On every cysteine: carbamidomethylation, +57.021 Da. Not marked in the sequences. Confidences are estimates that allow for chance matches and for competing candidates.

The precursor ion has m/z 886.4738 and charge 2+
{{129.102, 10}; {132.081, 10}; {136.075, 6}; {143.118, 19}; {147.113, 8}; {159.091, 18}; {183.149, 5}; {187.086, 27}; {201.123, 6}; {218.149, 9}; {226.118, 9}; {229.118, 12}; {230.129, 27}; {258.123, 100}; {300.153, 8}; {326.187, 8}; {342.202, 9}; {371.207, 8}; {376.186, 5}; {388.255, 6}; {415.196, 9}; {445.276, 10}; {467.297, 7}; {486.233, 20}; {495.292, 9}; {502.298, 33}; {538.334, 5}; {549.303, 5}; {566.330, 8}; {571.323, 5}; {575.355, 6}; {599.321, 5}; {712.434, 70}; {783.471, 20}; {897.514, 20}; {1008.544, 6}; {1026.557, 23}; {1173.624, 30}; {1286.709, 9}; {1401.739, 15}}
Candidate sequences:
  AWIDLFENAPIGGGLAK, probability 0.99
Mods: none
Formula: C83H126N20O23
Monoisotopic mass: 1770.9305 Da
Precursor error: +1.5 ppm
Cleavages seen: 13 of 16
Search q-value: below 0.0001
Neutral mass: 1770.933 Da
Assignments: y1-H2O 129.102, y1 147.113, imm W 159.091, y2-NH3 201.123, y2 218.149, int ID 229.118, a2 230.129, b2 258.123, int IDL 342.202, b3 371.207, int DLF 376.186, y4 388.255, int WID 415.196, y5 445.276, b4 486.233, int PIGGGL 495.292, y6 502.298, a5 571.323, b5 599.321, y8 712.434, y9 783.471, y10 897.514, y11-H2O 1008.544, y11 1026.557, y12 1173.624, y13 1286.709, y14 1401.739

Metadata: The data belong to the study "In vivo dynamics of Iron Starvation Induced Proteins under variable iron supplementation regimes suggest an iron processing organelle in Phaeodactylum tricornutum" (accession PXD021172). Material from Phaeodactylum tricornutum was analysed. Sample conditions: material: cells. Proteins were proteolysed with trypsin. Measured on Q Exactive Plus.